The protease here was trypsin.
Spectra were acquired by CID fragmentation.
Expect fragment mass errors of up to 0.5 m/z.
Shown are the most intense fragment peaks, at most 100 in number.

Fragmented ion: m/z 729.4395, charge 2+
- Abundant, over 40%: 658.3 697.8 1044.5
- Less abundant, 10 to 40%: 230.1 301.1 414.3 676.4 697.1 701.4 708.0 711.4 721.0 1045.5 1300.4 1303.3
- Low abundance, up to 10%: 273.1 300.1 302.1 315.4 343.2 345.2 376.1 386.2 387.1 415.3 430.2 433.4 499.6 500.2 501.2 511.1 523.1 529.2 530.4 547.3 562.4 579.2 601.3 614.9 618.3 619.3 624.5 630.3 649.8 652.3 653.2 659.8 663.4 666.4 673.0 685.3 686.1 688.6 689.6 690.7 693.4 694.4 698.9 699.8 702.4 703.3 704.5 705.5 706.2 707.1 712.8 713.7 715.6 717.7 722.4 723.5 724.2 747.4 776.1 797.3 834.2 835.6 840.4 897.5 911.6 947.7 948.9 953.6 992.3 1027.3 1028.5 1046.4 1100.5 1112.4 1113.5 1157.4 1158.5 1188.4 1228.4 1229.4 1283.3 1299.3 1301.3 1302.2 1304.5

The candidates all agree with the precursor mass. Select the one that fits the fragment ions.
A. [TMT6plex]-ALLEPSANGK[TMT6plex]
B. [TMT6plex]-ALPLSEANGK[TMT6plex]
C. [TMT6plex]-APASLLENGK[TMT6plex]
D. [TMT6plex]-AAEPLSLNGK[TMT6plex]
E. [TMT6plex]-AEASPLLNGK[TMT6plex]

Select B ([TMT6plex]-ALPLSEANGK[TMT6plex]). Series b and y, matched ions: 13 for A, 18 for B, 9 for C, 10 for D and 12 for E.

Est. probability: 0.99
Interpreted peaks: a1 at 273.1, b1 at 301.1, y1 at 376.1, a2 at 386.2, b2 at 414.3, b2 iso1 at 415.3, y3-18 at 529.2, y3-18 iso1 at 530.4, y3 at 547.3, y4 at 618.3, b5-18 at 693.4, b5 at 711.4, y5 at 747.4, b6 at 840.4, b7 at 911.6, y8 at 1044.5, y8 iso1 at 1045.5, y9 at 1157.4, y9 iso1 at 1158.5